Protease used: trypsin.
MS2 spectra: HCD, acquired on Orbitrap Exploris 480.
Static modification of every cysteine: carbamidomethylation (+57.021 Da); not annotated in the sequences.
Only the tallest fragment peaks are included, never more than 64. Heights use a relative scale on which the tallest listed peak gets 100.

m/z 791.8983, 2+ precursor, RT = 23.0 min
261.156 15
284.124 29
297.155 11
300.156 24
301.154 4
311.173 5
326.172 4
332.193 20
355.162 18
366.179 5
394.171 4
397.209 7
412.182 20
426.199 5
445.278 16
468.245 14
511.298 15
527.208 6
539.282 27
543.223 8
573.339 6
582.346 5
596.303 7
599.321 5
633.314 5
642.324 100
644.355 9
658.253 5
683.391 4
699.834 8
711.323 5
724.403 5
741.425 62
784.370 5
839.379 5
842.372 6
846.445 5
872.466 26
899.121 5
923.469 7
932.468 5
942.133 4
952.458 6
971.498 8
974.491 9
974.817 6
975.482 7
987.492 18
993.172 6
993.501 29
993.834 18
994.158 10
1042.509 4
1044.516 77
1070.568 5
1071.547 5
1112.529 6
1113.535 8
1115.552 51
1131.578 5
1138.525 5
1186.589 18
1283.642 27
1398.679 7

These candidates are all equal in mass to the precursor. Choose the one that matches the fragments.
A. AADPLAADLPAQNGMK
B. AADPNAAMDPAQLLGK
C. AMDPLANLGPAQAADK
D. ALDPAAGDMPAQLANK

Selected: D, ALDPAAGDMPAQLANK.

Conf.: 99%
Matched peaks: y2+ +NK at 261.16, y3+ +A at 332.19, y4+ +L at 445.28, y5+ +Q at 573.34, y7+ +PA at 741.43, y8+ +M at 872.47, y9+ +D at 987.49, y10+ +G at 1044.52, y11+ +A at 1115.55, y12+ +A at 1186.59, y13+ +P at 1283.64, y13++ at 642.32, y14+ +D at 1398.68, y14++ at 699.83, b3+ +ALD at 300.16, b4+ +P at 397.21, b5+ +A at 468.25, b6+ +A at 539.28, b7+ +G at 596.30, b9+ +DM at 842.37, b12+ +PAQ at 1138.53, y7-NH3+ at 724.40, y13-H2O++ at 633.31, int DPA at 284.12, int PAQ at 297.16, int LDP at 326.17, int DPAA at 355.16, int PAAGD at 412.18, int PAAGDM at 543.22